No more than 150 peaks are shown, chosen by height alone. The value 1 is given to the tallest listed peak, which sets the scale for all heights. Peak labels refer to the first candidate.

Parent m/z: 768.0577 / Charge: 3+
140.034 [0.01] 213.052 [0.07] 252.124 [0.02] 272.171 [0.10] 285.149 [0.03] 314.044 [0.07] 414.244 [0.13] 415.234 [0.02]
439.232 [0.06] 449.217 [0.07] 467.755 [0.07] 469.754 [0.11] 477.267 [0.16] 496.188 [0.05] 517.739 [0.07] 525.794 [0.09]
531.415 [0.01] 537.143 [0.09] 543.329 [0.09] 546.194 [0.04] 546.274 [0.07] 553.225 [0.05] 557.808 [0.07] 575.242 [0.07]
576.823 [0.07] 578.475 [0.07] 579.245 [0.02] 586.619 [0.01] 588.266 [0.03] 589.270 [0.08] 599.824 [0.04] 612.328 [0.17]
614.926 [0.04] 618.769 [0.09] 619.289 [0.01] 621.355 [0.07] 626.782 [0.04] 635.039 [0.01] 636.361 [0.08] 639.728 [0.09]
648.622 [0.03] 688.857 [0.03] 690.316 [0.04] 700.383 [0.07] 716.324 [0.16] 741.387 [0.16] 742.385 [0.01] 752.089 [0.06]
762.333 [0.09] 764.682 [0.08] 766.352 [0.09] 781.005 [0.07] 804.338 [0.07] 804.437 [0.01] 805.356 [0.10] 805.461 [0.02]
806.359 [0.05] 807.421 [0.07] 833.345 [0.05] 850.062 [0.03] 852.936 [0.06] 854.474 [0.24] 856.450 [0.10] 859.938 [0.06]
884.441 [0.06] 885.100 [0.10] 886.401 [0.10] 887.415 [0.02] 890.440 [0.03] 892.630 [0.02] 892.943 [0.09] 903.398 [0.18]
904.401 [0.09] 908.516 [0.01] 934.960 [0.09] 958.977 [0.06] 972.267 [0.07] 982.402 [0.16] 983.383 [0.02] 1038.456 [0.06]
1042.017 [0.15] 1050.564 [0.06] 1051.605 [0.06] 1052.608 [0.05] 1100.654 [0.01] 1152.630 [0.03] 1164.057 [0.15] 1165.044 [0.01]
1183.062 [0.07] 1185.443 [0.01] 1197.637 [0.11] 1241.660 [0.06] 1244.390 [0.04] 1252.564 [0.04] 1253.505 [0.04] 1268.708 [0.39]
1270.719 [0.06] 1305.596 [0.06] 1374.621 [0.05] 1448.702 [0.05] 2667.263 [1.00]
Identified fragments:
* 272.17 = y2 +PR
* 588.27 = y5 +NSD
* 804.34 = y7 +DT
* 517.74 = y9++ +MV
* 1252.56 = y11 +FA
* 626.78 = y11++
* 1448.70 = y13 +PV
* 741.39 = b6
* 854.47 = b7 +I
* 525.79 = b9++ +PV
* 1268.71 = b11 +FA
* 700.38 = b12++ +M
* 807.42 = b14++ +VD
* 886.40 = y8-NH3
* 716.32 = y13-NH3++
* 467.76 = b8-NH3++
* 415.23 = int. PVFA
* 546.27 = int. PVFAM
* 742.39 = b6 iso1
Call: EAQK(+57.02)LNIPVFAMVDTNSDPR
Probability correct: 20%
Also possible: (+57.02)-EAQKLNIPVFAMVDTNSDPR (confidence 15%); anything else (confidence 65%)
Same sequence; the site is what is uncertain.

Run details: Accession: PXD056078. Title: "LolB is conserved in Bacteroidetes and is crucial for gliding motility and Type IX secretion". Species: Flavobacterium johnsoniae. Protease: trypsin. Measurements were performed with timsTOF Pro as the instrument.